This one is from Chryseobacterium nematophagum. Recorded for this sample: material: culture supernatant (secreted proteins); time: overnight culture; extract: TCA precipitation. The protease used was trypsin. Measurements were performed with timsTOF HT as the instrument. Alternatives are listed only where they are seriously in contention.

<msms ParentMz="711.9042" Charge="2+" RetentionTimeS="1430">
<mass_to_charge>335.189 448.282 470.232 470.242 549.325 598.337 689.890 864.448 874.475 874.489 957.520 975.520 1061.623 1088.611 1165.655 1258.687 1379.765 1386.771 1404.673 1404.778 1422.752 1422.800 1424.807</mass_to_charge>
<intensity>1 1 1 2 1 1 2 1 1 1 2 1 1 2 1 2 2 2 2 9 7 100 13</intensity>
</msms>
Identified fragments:
y3 335.189
y4 448.282
b4 470.232
y5 549.325
b5 598.337
b7 874.475
b8-H2O 957.520
b8 975.520
b9 1088.611
y10 1165.655
b11-H2O 1258.687
parent 1422.800
ID: TRPDKIYTISTK [0.90]
PTMs: none
Calculated monoisotopic mass: 1421.7878 Da
Mass error: +4.2 ppm
Matched intensity: 73%
Cleavages seen: 6 of 11
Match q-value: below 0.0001
Neutral mass: 1421.794 Da
Residues the ladder does not order: T1-R2, P3-D4, I6-Y7, S10-K12